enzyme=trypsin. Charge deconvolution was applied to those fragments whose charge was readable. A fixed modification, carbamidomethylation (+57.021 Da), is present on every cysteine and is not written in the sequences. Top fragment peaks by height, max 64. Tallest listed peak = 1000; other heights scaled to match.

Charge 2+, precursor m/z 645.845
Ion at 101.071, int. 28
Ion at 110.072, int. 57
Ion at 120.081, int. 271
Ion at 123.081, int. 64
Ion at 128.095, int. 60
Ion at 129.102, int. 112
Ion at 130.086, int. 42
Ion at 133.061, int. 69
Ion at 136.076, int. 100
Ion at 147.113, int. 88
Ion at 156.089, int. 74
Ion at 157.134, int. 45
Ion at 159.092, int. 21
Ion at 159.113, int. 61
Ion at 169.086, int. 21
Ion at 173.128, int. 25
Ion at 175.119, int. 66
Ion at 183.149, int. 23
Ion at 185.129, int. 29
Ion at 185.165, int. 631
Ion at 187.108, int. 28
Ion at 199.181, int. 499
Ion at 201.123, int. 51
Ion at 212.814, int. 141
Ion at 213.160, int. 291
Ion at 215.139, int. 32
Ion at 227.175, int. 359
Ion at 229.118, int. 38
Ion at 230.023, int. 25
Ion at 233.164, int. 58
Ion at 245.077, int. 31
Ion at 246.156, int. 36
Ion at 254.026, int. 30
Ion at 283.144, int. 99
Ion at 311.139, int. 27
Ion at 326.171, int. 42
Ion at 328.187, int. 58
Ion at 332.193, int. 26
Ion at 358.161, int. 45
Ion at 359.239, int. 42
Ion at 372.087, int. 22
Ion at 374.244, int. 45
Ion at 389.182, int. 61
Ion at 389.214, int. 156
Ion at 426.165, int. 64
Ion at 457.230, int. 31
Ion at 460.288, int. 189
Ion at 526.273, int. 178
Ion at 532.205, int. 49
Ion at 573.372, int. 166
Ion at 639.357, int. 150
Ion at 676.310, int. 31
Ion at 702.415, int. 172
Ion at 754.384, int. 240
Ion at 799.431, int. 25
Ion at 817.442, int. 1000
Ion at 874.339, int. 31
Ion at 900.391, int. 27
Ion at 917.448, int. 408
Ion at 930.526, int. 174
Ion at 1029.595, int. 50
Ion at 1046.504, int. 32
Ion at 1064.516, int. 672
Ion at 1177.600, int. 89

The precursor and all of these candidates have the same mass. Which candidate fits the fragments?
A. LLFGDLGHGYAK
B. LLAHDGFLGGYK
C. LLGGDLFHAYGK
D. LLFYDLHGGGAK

Answer: D, LLFYDLHGGGAK.

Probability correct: 0.99
Annotated peaks: y10 = 1064.516 | a2 = 199.181 | y9 = 917.448 | b2 = 227.175 | immonium F = 120.081 | y8 = 754.384 | y6 = 526.273 | y5 = 389.214 | y7 = 639.357 | y1-H2O = 129.102 | immonium Y = 136.076 | internal FY-CO = 283.144 | y11 = 1177.600 | y1 = 147.113 | internal FYD = 426.165 | immonium H = 110.072 | y2-NH3 = 201.123 | b3 = 374.244 | y1-NH3 = 130.086 | internal DL = 229.118 | y10-H2O = 1046.504 | internal FY = 311.139 | y4 = 332.193